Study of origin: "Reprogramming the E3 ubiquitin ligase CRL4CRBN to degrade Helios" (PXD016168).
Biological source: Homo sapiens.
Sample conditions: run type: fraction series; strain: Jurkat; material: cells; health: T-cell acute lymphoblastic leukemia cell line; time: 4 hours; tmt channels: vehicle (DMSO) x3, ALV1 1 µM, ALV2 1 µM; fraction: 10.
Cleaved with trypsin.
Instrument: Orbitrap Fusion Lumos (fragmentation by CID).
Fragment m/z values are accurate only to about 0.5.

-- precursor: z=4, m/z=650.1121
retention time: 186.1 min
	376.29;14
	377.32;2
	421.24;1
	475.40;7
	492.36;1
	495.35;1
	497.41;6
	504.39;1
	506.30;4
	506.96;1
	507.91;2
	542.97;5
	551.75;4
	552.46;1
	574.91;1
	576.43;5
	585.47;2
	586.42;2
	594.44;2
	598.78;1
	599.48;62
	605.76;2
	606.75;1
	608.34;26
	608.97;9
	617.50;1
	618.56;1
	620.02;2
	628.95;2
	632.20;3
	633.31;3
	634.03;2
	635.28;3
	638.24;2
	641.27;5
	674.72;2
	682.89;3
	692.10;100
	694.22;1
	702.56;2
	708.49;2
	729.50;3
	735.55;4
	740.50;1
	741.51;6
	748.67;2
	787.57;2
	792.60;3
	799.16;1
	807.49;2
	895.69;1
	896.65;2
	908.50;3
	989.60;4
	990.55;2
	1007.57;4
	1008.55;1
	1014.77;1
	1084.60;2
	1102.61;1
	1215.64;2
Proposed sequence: (tmt)-APENVTC(cam)TIPDGVPIDITVK(tmt), probability 99%
Modified residues: a TMT 6/10/11-plex tag on the N-terminus, carbamidomethylation on C7 and a TMT 6/10/11-plex tag on K20
Molecular formula: C109[13C]8H195N25[15N]2O36S
Theoretical neutral mass: 2596.4188 Da
Explained intensity: 66%
Cleavages seen: 6 of 19
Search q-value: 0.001
Protein's organism: Homo sapiens
Measured neutral mass: 2596.419 Da
Order not fixed by the main ion series: A1-N4, V5-I9, P10-V13, P14-I17
What each peak is:
- y1, 376.29
- y2, 475.40
- y3, 576.43
- y7(2+), 507.91
- y11(2+), 692.10
- b4, 641.27
- b9, 1215.64
- b9(2+), 608.34
- b13(2+), 792.60
- b9-18(2+), 599.48
- y1 13C, 377.32